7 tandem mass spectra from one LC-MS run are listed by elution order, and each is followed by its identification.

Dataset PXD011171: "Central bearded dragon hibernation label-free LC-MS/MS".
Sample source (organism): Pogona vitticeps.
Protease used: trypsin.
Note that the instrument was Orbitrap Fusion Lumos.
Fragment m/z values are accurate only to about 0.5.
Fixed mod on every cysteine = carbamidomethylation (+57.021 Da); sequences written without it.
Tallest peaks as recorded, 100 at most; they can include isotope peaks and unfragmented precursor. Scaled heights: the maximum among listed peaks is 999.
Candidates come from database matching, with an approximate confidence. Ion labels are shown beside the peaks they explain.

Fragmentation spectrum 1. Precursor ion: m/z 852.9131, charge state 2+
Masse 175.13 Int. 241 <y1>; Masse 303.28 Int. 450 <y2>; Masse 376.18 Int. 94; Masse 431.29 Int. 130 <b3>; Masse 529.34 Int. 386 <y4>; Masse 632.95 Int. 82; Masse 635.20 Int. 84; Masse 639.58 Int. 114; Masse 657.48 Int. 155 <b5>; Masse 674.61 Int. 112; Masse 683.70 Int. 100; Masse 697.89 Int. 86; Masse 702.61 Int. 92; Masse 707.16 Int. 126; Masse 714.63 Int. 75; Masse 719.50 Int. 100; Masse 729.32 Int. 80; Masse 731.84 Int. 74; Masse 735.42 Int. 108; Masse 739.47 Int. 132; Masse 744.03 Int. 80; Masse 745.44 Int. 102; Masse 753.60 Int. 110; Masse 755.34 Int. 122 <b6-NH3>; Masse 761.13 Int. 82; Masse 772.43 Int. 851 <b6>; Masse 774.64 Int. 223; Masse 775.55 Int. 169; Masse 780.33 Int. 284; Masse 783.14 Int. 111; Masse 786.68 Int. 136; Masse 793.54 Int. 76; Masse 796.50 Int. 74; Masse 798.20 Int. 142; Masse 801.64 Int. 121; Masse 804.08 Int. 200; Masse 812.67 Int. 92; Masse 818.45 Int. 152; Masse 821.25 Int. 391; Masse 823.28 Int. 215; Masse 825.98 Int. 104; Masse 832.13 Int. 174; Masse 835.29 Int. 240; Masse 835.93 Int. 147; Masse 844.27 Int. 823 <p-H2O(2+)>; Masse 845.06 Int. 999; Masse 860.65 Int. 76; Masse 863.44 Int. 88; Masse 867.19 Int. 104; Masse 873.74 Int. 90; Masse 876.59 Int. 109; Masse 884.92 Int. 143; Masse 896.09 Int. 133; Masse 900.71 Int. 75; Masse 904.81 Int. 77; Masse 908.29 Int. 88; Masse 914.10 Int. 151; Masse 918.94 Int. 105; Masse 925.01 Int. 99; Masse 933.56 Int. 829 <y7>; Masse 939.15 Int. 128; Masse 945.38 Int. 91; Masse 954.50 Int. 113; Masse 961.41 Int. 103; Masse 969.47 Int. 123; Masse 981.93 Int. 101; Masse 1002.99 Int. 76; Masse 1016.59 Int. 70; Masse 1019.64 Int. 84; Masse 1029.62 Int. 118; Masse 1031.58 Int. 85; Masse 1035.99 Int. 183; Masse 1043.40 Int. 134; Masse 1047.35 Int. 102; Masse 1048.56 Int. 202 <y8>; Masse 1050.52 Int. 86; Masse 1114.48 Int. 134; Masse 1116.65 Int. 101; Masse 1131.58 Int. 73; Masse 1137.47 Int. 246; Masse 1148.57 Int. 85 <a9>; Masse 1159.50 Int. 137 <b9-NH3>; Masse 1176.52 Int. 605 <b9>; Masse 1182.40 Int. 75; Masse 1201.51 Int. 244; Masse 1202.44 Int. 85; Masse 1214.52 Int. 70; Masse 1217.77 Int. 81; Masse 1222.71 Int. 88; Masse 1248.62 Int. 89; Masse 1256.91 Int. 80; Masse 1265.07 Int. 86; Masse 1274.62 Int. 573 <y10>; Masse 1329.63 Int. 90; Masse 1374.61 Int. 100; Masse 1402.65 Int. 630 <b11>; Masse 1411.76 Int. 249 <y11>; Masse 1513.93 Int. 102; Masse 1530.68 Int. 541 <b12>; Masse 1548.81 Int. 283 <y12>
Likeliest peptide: RHHPEDFQEPEKR, 0.99
PTMs: none; Formula: C73H109N25O23; Calculated monoisotopic mass: 1703.8128 Da; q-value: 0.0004; Observed mass: 1703.812 Da

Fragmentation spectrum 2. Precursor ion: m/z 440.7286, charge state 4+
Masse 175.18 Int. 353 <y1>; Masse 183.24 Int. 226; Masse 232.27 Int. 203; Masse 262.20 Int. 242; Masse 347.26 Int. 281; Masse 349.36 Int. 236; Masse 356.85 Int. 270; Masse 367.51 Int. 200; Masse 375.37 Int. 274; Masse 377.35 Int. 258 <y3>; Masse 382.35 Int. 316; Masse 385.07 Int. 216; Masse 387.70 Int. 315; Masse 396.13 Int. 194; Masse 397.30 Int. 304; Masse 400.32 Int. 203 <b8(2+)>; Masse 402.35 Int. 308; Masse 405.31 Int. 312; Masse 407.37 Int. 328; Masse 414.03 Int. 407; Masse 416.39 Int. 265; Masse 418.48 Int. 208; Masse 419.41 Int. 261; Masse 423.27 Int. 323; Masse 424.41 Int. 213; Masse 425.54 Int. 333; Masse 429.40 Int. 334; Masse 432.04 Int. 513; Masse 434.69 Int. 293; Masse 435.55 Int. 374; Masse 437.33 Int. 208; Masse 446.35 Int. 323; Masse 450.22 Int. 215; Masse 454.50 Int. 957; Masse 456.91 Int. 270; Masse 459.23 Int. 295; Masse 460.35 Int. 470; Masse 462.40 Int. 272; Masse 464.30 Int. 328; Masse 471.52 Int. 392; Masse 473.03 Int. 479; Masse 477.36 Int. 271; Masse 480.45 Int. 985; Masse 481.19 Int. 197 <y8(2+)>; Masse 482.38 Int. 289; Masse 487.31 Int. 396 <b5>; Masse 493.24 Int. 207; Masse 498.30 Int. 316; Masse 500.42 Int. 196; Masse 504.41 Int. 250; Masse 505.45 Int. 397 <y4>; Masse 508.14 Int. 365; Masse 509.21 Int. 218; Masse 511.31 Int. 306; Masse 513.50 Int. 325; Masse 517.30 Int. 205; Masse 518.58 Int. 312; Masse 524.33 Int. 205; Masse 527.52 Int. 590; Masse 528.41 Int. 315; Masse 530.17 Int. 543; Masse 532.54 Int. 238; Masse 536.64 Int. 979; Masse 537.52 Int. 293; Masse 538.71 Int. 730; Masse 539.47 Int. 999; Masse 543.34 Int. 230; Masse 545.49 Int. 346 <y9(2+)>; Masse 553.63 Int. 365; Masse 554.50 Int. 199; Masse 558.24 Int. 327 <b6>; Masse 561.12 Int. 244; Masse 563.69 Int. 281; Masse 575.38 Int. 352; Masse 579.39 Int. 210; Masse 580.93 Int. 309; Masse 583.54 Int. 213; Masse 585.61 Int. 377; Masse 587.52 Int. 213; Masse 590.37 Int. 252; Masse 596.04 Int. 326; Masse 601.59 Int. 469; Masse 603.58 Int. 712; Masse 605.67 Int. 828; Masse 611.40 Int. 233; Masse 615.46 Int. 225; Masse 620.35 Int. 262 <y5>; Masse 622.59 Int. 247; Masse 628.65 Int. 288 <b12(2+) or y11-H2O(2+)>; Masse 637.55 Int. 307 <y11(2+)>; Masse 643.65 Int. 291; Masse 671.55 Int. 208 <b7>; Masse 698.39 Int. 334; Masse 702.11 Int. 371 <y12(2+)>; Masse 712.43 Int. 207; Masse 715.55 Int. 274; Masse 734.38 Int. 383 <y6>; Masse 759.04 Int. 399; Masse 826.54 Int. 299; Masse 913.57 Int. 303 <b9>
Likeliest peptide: ATGKEALQNLNDKSDR, 0.99
PTMs: none; Formula: C71H122N24O28; Calculated monoisotopic mass: 1758.8860 Da; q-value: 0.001; Observed mass: 1758.885 Da

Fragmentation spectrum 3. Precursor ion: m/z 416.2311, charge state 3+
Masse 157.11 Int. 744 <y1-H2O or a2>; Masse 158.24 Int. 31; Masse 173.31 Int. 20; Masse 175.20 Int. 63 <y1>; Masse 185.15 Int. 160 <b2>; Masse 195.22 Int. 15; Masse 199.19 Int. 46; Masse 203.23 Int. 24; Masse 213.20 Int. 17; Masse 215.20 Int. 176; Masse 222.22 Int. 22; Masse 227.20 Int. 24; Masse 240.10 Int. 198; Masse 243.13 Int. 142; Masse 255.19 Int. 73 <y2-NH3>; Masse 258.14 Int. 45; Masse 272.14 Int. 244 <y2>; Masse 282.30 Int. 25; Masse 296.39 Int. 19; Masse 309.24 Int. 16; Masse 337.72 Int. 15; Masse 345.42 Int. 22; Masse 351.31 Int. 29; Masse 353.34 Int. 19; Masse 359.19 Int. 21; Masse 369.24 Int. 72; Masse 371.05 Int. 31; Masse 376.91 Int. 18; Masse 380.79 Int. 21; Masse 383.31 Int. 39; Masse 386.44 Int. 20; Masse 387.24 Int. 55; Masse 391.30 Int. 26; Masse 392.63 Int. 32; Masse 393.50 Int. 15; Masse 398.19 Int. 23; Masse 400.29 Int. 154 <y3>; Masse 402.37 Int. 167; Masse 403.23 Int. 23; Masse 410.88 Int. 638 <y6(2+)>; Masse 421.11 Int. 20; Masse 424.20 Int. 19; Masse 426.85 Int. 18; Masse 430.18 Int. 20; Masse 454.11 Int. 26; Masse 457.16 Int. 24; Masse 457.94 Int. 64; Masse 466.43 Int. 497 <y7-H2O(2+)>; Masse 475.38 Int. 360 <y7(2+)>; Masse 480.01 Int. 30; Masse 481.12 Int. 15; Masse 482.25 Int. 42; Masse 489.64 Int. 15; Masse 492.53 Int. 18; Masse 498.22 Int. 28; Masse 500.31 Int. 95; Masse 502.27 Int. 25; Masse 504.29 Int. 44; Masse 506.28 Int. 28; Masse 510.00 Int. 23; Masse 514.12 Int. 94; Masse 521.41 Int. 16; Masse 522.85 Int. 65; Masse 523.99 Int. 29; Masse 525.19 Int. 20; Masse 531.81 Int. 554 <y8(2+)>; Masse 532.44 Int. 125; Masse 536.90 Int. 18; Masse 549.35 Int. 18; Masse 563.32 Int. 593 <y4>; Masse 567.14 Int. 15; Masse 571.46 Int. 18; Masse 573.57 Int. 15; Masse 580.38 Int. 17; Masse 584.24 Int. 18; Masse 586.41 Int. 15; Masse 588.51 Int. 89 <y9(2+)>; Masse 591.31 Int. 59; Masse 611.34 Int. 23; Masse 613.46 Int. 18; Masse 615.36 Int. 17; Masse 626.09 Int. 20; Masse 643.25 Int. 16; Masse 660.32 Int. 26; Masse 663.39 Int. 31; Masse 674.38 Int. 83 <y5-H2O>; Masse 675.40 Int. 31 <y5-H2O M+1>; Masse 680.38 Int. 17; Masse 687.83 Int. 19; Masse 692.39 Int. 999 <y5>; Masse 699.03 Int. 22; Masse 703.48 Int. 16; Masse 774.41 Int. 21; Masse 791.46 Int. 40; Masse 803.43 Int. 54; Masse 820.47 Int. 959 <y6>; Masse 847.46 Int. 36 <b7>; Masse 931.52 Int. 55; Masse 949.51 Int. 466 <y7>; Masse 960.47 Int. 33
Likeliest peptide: AIIEKEYQPR, 0.99
PTMs: none; Formula: C56H91N15O17; Calculated monoisotopic mass: 1245.6717 Da; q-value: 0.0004; Observed mass: 1245.671 Da

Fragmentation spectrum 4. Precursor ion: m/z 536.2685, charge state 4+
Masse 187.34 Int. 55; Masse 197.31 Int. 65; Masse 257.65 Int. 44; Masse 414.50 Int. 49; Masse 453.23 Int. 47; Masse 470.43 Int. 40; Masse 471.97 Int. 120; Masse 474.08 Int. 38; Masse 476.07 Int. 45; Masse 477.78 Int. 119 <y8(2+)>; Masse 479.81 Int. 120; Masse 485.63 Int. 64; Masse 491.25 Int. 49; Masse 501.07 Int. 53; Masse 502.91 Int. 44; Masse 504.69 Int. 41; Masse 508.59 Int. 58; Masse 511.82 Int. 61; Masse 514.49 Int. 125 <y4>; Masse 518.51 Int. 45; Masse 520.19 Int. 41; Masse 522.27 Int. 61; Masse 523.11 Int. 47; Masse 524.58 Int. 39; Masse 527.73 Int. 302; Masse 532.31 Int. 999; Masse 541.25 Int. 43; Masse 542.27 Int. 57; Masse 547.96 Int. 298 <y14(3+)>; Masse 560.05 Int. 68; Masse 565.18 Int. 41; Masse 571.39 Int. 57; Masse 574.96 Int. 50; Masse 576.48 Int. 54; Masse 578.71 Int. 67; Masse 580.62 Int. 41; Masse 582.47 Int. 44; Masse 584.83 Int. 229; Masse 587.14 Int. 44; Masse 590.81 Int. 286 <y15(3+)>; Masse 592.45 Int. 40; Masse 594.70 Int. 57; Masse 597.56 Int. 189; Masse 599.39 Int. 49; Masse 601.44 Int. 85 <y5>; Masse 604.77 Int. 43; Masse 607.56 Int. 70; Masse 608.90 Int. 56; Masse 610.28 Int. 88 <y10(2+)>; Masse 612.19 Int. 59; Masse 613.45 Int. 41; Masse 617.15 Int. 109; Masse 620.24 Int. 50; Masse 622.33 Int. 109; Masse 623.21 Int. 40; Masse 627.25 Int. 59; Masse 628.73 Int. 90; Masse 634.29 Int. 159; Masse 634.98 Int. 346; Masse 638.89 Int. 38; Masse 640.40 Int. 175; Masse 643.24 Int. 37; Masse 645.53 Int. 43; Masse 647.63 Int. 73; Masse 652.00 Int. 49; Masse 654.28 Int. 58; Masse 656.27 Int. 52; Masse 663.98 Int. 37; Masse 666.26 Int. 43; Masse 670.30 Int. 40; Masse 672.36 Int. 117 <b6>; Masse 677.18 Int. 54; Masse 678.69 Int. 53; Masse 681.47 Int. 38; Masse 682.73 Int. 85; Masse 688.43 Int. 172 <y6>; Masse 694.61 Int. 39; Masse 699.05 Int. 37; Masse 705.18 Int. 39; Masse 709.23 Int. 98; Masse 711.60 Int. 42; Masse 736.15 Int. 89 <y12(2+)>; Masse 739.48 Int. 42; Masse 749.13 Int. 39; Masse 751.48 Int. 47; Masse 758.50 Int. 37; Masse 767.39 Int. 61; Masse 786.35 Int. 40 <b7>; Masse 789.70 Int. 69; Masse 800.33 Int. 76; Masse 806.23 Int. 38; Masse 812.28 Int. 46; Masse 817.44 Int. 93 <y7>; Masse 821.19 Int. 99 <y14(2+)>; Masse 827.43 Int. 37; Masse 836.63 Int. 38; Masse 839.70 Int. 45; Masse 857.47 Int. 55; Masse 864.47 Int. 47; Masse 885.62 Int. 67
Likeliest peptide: QLMEGLNHKHHESSPLER, 0.99
PTMs: none; Formula: C90H144N30O29S; Calculated monoisotopic mass: 2141.0436 Da; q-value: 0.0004; Observed mass: 2141.045 Da

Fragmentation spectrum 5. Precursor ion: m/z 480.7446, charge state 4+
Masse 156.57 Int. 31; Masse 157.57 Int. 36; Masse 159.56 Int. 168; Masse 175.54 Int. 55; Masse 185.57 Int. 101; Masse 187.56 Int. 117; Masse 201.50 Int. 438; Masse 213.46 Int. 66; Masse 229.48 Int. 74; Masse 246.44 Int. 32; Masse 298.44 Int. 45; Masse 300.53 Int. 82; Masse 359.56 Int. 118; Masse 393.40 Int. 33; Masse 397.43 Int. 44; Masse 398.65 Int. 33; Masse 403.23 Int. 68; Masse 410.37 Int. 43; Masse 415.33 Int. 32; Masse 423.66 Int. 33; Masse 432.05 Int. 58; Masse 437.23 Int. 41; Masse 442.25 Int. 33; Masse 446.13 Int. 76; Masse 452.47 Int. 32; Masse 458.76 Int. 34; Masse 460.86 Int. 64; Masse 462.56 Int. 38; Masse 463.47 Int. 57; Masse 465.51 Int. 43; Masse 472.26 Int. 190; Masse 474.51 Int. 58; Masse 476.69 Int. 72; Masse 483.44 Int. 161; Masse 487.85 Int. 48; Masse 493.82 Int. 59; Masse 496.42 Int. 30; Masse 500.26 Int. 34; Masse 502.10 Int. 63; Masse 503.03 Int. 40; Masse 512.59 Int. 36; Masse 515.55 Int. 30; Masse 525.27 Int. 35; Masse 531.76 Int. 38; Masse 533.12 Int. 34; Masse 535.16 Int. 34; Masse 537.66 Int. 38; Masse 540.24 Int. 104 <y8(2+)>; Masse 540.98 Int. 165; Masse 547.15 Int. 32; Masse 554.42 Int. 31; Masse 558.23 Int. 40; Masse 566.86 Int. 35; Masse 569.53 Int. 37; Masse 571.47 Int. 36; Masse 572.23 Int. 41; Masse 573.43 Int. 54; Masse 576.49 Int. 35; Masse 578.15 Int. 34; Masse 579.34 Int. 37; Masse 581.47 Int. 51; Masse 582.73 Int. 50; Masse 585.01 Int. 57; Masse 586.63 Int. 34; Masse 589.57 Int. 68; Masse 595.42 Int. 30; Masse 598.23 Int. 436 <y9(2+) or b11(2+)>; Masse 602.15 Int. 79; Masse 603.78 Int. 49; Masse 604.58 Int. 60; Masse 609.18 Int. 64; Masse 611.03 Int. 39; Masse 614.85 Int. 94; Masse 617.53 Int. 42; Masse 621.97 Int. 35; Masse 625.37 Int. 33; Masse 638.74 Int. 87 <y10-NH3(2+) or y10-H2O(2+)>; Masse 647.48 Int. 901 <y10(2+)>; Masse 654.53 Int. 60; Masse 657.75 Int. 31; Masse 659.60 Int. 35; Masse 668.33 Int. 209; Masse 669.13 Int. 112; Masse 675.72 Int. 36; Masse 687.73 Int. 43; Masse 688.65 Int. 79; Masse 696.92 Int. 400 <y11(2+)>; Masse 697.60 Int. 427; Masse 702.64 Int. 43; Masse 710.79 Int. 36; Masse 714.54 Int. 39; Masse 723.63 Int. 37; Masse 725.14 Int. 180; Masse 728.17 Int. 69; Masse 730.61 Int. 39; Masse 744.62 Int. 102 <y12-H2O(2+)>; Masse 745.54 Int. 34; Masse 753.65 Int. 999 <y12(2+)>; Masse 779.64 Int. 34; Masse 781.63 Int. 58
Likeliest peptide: DISVLVVDDTHHERER, 0.99
PTMs: none; Formula: C80H130N26O29; Calculated monoisotopic mass: 1918.9497 Da; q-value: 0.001; Observed mass: 1918.949 Da

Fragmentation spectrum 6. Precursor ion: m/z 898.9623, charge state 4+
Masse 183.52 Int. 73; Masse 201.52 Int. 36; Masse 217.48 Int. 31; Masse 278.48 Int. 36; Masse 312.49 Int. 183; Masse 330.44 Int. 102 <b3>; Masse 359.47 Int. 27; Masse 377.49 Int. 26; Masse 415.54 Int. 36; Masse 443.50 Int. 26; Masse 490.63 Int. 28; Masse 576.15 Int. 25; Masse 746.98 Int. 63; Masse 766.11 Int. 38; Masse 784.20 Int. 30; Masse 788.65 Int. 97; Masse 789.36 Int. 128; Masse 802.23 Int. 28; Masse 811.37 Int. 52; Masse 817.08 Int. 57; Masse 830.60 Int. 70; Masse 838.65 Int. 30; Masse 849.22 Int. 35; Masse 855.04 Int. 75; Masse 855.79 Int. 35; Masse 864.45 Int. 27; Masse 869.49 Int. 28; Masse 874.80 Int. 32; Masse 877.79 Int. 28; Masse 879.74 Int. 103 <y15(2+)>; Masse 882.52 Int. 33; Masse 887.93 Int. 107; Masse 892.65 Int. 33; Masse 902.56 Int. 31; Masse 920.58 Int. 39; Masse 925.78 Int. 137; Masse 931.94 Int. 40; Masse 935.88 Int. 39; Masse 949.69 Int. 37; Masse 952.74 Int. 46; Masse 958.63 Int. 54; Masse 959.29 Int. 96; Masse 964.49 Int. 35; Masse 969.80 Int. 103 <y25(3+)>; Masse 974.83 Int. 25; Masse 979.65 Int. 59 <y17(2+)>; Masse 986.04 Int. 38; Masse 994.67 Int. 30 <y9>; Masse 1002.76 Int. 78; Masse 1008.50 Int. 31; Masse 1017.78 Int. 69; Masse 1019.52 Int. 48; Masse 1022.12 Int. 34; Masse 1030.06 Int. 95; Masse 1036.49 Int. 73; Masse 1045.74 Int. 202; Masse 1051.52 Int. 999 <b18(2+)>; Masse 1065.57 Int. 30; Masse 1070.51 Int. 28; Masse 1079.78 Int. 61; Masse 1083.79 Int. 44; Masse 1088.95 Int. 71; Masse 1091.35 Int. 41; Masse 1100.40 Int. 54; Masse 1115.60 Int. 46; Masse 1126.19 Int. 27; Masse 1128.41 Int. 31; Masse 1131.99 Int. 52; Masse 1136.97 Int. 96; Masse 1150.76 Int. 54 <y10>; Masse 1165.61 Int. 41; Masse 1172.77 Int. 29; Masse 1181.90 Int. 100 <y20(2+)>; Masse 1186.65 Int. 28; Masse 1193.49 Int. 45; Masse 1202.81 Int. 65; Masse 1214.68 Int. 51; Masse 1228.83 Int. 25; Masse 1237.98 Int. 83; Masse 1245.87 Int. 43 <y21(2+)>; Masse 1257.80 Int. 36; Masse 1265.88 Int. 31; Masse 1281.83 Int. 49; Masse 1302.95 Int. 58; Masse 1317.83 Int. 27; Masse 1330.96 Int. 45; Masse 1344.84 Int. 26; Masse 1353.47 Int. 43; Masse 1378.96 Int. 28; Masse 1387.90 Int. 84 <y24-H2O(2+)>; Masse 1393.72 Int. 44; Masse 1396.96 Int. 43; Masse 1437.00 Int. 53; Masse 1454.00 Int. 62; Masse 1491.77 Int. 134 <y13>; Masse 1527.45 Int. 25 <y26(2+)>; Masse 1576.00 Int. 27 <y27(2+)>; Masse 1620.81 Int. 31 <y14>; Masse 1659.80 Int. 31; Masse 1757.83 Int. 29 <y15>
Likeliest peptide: VTEIPFNSTNKYQLSIHEPEDRPNGHVLVMK, 0.99
PTMs: none; Formula: C159H250N44O49S; Calculated monoisotopic mass: 3591.8144 Da; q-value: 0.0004; Observed mass: 3591.820 Da

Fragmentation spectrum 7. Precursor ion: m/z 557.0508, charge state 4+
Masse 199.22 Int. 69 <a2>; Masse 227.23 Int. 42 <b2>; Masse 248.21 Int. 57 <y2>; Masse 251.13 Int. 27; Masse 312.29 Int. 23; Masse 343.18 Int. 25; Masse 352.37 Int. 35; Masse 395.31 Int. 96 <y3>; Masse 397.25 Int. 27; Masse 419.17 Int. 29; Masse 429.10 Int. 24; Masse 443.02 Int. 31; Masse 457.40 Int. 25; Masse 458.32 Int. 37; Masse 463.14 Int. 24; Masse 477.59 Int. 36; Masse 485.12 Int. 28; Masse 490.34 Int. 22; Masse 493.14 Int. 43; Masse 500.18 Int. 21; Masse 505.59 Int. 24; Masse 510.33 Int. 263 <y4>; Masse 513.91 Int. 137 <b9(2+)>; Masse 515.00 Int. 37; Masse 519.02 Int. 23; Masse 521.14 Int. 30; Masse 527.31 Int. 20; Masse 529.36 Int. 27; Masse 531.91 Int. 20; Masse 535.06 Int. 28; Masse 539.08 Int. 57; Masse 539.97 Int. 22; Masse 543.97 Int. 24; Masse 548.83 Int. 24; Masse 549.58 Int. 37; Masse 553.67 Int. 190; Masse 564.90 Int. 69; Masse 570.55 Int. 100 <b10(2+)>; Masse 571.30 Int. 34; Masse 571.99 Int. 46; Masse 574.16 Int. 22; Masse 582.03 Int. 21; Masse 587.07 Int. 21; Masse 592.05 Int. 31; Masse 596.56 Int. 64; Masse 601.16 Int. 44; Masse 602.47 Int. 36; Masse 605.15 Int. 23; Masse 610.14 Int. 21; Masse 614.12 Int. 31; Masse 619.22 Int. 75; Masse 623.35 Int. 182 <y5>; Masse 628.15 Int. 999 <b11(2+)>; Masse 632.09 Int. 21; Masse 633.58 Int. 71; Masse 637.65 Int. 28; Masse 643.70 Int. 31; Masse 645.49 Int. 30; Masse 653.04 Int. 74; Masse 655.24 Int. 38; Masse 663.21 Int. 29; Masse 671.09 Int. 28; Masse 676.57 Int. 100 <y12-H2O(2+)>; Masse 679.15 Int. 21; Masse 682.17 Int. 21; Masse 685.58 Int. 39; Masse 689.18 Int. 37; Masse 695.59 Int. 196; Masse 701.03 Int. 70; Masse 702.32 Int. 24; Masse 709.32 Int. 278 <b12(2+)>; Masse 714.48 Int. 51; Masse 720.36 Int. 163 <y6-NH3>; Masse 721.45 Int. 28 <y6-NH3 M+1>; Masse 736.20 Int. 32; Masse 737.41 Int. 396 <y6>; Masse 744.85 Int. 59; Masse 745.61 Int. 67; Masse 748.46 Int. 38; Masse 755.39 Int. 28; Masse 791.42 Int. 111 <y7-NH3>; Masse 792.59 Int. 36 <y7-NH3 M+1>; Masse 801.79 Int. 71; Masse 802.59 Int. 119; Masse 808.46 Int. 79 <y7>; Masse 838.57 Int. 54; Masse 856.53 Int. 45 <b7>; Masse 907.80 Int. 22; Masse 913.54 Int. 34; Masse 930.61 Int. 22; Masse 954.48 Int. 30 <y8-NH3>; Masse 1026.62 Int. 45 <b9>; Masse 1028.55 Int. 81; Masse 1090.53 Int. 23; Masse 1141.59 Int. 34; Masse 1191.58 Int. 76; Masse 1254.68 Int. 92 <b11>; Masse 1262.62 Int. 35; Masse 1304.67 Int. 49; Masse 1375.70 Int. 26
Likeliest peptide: LLTKREDLGIDYANIDFTK, 0.99
PTMs: none; Formula: C100H161N25O32; Calculated monoisotopic mass: 2224.1739 Da; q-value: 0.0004; Observed mass: 2224.174 Da